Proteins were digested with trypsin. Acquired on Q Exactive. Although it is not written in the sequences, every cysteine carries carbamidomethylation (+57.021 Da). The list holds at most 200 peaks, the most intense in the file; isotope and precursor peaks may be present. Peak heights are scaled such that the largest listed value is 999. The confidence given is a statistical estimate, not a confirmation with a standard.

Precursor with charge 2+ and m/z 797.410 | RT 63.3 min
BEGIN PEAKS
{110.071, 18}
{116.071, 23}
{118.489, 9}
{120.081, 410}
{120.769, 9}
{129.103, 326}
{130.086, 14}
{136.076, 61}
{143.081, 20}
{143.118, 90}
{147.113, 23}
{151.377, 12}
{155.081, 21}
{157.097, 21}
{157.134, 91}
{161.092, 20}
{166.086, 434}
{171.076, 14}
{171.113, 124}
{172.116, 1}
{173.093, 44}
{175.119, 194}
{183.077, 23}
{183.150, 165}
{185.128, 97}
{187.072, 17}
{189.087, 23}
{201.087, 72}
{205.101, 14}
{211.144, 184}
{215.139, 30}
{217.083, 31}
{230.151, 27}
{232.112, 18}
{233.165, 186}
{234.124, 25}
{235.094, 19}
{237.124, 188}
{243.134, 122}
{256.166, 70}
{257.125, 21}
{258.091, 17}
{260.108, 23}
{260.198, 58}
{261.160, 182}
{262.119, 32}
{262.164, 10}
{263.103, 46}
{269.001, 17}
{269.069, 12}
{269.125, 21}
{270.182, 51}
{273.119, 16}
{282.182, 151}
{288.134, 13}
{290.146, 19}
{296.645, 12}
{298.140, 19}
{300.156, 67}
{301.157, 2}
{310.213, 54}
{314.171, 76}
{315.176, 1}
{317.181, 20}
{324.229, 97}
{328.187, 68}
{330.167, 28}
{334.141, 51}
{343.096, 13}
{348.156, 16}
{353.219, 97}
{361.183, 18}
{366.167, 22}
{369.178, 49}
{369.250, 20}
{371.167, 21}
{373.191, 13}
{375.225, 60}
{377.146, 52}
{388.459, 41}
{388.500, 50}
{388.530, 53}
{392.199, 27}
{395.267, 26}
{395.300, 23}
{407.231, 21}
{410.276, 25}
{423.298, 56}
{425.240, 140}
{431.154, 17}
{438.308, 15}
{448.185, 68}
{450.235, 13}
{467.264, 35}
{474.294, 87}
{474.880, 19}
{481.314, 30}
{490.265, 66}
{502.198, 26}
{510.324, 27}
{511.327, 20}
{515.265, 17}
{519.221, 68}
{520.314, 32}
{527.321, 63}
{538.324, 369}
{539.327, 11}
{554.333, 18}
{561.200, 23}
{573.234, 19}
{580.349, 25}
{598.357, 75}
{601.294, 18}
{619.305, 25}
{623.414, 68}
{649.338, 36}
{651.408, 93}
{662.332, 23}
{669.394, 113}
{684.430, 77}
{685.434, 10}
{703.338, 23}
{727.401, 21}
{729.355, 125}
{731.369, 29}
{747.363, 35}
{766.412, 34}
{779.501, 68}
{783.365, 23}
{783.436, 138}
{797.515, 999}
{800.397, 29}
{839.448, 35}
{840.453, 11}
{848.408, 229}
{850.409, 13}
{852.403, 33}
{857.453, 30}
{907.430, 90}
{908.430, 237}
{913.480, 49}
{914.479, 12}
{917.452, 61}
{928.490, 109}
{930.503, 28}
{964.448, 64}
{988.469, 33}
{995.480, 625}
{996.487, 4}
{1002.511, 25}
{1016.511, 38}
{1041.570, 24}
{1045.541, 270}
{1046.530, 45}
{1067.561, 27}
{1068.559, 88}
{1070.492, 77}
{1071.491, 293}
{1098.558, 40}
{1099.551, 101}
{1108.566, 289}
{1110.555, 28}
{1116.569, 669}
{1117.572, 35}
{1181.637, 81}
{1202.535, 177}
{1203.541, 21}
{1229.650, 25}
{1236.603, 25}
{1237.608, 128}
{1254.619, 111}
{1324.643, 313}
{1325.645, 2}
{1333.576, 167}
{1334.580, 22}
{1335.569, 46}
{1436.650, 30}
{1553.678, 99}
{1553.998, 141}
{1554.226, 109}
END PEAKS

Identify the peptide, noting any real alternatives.
GLVSEIFTQESIDR
Probability correct: 99%

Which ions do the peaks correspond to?
175.12 y1
290.15 y2
490.27 y4
619.31 y5
747.36 y6
848.41 y7
995.48 y8
1108.57 y9
1237.61 y10
1324.64 y11
171.11 b2
270.18 b3
273.12 y2-NH3
601.29 y5-H2O
729.36 y6-H2O
143.12 a2
330.17 int(SEI)
120.08 immonium F
172.12 b2 iso1
996.49 y8 iso1
1325.65 y11 iso1
Probably co-isolated: FIMMYGSTAMGIDR [z=2] - b2 261.16, b3 392.20, y6 662.33, y8 850.41, y9 907.43, y10 1070.49